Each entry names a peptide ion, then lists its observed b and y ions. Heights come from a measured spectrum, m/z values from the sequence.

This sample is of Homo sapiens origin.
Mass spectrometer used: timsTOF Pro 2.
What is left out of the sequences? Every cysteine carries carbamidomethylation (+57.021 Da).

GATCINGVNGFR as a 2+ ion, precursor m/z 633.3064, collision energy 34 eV
379.209 75 y3
390.144 60 b4
493.252 47 y4
503.228 75 b5
592.320 72 y5
649.342 100 y6
763.385 81 y7
773.361 29 b8
876.469 29 y8
944.425 23 b10
1036.499 49 y9
1137.547 71 y10

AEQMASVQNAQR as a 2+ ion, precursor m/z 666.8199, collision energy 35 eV
303.178 44 y2
329.146 42 b3
374.215 71 y3
460.186 31 b4
488.258 39 y4
531.223 61 b5
616.316 34 y5
618.255 34 b6
715.385 39 y6
802.417 100 y7
873.454 44 y8
1004.494 58 y9
1132.553 19 y10
1158.521 13 b11

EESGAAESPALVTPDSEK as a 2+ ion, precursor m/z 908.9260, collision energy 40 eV
346.124 100 b3
575.267 17 y5
676.315 44 y6
761.295 65 b8
1056.557 56 y10
1143.589 63 y11

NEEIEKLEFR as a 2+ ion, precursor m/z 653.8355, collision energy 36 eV
244.093 59 b2
322.187 81 y2
373.135 52 b3
451.230 43 y3
564.314 100 y4
692.409 74 y5
821.452 39 y6
934.536 61 y7
1063.578 33 y8

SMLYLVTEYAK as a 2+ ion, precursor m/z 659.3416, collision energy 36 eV
219.080 57 b2
332.164 44 b3
381.213 63 y3
495.227 34 b4
510.256 57 y4
608.311 52 b5
611.304 45 y5
707.380 50 b6
710.372 100 y6
823.456 42 y7
986.519 57 y8
1099.603 18 y9